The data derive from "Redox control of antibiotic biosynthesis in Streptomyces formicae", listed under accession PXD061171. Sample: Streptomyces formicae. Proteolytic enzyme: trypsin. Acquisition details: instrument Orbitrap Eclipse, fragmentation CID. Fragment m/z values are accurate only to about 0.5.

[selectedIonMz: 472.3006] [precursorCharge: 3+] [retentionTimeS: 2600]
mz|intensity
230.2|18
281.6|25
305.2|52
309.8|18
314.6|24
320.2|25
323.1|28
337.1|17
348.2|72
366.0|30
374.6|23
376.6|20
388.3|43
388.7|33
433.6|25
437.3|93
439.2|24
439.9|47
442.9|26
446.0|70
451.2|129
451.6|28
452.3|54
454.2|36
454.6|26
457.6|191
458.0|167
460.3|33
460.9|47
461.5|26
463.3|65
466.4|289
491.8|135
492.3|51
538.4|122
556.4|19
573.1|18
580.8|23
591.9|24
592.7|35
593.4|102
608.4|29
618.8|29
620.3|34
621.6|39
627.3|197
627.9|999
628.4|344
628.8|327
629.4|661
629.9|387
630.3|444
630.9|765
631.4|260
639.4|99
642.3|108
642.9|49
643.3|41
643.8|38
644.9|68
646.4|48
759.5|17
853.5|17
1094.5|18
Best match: (tmtpro)-RTTLTSK(tmtpro), probability 90%
Theoretical neutral mass: 1413.8801 Da
Precursor mass error: -0.1 ppm
Share of listed intensity explained: 10%
Cleavages seen: 4 of 6
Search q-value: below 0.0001
Source protein: Alpha-galactosidase (KY5_0888, A0A291Q335)
Organism: Streptomyces formicae
Assignments: b4²⁺ at 388.7, b5²⁺ at 439.2, y1 at 451.2, prec-H2O³⁺ at 466.4, y2 at 538.4, y3 at 639.4, b3-NH3 at 646.4, y5 at 853.5